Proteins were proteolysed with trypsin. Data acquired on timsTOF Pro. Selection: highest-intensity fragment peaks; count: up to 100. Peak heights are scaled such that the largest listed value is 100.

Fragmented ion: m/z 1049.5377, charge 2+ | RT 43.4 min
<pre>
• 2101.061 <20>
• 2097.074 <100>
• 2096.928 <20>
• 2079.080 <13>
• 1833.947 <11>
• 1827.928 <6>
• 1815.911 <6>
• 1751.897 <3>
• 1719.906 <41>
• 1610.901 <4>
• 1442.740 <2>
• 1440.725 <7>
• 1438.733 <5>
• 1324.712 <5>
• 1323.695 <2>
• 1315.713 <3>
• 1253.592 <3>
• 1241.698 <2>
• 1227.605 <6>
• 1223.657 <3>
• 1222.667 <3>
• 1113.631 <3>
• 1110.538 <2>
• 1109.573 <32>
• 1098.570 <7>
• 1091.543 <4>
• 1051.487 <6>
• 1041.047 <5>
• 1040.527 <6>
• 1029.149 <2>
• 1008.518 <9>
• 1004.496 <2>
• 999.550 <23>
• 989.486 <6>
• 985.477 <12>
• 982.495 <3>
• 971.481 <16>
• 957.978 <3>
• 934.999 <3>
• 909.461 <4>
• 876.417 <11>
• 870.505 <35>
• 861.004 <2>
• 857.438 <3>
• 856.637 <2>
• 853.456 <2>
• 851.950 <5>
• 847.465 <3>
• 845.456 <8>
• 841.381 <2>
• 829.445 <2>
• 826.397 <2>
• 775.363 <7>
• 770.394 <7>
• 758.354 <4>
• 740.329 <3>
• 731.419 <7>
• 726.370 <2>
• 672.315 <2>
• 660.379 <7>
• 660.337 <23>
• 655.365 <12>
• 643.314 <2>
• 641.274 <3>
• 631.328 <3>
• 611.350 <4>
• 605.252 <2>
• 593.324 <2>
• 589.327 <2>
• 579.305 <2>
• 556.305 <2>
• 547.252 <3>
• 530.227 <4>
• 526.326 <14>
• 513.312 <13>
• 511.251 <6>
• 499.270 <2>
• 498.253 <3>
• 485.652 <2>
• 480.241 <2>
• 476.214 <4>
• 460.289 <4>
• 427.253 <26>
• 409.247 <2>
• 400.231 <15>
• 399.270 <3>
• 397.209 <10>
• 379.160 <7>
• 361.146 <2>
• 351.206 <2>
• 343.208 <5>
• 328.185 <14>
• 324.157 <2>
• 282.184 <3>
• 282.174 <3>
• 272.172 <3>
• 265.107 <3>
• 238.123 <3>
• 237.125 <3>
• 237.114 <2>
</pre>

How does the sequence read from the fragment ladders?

The precursor at m/z 1049.5377 with charge 2+ has a neutral mass of 2097.061 Da.

y series, reading in from the C-terminus, initial value water plus a proton (19.018):
y2 272.172: +253.154 = possibly P + R
y3 343.208: +71.036 = A
y4 400.231: +57.023 = G
y5 513.312: +113.081 = L/I
y6 660.379: +147.067 = F
y7 731.419: +71.040 = A
y8 845.456: +114.037 = N
y9 1008.518: +163.062 = Y
y10 1109.573: +101.055 = T
y11 1222.667: +113.094 = L/I
y12 1323.695: +101.028 = T
y13 1438.733: +115.038 = D
y? 1719.906: +281.173 = a gap of unknown composition
y? 1833.947: +114.041 = N
From the final y ion to the whole peptide (MH+): 264.12 = possibly T + Y

Beginning at a proton (1.007), read the b ions from the N-terminus:
b? 379.160: +378.153 = a gap of unknown composition
b? 476.214: +97.054 = P
b? 547.252: +71.038 = A
b? 660.337: +113.085 = L/I
b? 775.363: +115.026 = D
b? 876.417: +101.054 = T
b? 989.486: +113.069 = L/I
b? 1253.592: +264.106 = possibly T + Y

So far the sequence reads [264.12 Da]NPALDTLTYNAFLGA[253.154 Da], with masses in place of the unread parts. Read L as L or I.

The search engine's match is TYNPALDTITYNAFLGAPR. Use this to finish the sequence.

TY accounts for the 264.12 gap (calc. 264.111).
PR accounts for the 253.154 gap (calc. 253.154).
Its calculated mass is 2097.053 Da, and the precursor gives 2097.061.

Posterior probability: 99%
Assigned peaks: y16 = 1719.906; y10 = 1109.573; b6 = 660.337; b9-H2O = 971.481; y4 = 400.231; y5 = 513.312; y17 = 1833.947; b8 = 876.417; PALD internal = 397.209; y9 = 1008.518; y8 = 845.456; y6 = 660.379; b3 = 379.160; b7 = 775.363; y7 = 731.419; parent-H2O 2+ = 1040.527; y17-H2O = 1815.911; b9 = 989.486; y3 = 343.208; y13 = 1438.733; y16-NH3 2+ = 851.950; y10-H2O = 1091.543; b4 = 476.214; b5-NH3 = 530.227; b11 = 1253.592; y11 = 1222.667; PALDT internal = 498.253; y2 = 272.172; a2 = 237.125; b5 = 547.252; b6-NH3 = 643.314; y12 = 1323.695; b3-H2O = 361.146